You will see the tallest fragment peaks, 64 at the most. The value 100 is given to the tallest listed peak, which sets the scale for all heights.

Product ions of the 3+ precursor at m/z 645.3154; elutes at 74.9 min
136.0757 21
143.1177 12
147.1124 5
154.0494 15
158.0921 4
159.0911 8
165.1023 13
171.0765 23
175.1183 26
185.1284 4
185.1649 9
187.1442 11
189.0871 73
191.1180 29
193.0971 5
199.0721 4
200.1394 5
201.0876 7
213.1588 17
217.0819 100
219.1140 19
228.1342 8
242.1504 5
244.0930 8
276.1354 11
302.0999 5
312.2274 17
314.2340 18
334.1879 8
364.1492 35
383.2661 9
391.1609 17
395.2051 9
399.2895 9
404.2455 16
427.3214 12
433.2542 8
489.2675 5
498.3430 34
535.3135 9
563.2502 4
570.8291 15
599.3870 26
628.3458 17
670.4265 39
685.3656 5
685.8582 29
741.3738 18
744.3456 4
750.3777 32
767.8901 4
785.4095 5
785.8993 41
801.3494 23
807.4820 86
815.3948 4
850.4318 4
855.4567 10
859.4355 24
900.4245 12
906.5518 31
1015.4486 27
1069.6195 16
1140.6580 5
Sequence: SEFAEN[Deamidated]DAYVHATPLIR
Reliability: 0.98
Modified residues: deamidation on N6 | Formula: C86H128N22O29 | Calculated mass: 1932.9218 Da | Precursor error: +1.4 ppm | Intensity explained: 68% | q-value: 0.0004 | From protein: Dihydrolipoyllysine-residue acetyltransferase component of pyruvate dehydrogenase complex (aceF, P06959) | Species: Escherichia coli | Measured neutral mass: 1932.924 Da | Residues the ladder does not order: S1-E2, P14-I16
Explained peaks:
175.12 y1
498.34 y4
599.39 y5
670.43 y6
807.48 y7
404.25 y7²⁺
906.55 y8
1069.62 y9
535.31 y9²⁺
1140.66 y10
570.83 y10²⁺
628.35 y11²⁺
685.86 y12²⁺
750.38 y13²⁺
785.90 y14²⁺
859.44 y15²⁺
217.08 b2
364.15 b3
158.09 y1-NH3
741.37 y13-H2O²⁺
850.43 y15-H2O²⁺
199.07 b2-H2O
189.09 a2
191.12 internal FA-CO
201.09 internal AE
219.11 internal FA
302.10 internal N[Deamidated]DA
136.08 immonium Y

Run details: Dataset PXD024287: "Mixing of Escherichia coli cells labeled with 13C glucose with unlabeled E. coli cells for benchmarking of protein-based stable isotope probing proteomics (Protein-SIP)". Sample species: Escherichia coli. Digestion was done with trypsin. Instrument: Q Exactive Plus (fragmentation by HCD).